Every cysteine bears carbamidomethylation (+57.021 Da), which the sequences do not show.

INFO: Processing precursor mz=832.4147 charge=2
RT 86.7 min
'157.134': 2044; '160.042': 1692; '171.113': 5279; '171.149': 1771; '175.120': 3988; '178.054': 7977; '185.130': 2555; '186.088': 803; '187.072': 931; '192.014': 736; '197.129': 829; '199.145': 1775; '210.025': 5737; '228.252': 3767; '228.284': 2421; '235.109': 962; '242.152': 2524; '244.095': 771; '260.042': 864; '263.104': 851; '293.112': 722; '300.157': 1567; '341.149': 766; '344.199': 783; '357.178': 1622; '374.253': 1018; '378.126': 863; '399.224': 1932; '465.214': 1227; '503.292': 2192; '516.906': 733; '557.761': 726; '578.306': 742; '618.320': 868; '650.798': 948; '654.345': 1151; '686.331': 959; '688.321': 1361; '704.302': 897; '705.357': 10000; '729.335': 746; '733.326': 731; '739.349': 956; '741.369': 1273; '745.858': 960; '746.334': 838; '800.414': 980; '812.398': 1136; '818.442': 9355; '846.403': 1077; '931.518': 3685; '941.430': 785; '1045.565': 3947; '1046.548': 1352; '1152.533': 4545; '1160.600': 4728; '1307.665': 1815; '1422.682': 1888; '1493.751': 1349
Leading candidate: GLADFDNLISDEAKR
Confidence in the match: highly likely
Other contenders: none
Elemental formula: C71H114N20O26 | Theoretical neutral mass: 1662.8213 Da | Share of listed intensity explained: 56% | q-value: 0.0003 | Source protein: Ant venom allergen Sol i 2/4 domain-containing protein (DBV15_11912, A0A4S2KN37) | Residues the ladder does not order: G1-L2, A13-K14
Interpreted peaks: y6+ at 705.357, y7+ at 818.442, b2+ at 171.113, y10+ at 1160.600, y1+ at 175.120, y9+ at 1045.565, y8+ at 931.518, LA internal at 185.130, b3+ at 242.152, y4+ at 503.292, LA-CO internal at 157.134, y12+ at 1422.682, y11+ at 1307.665, b4+ at 357.178, LAD internal at 300.157, y6-NH3+ at 688.321, y13+ at 1493.751, y11++ at 654.345, b8+ at 846.403, y3+ at 374.253, y7-H2O+ at 800.414, DF-CO internal at 235.109, AD internal at 187.072, y5+ at 618.320, DF internal at 263.104, b7+ at 733.326

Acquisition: The analysed material came from Temnothorax nylanderi. Protein cleavage by trypsin. MS2 spectra: HCD, acquired on Q Exactive HF.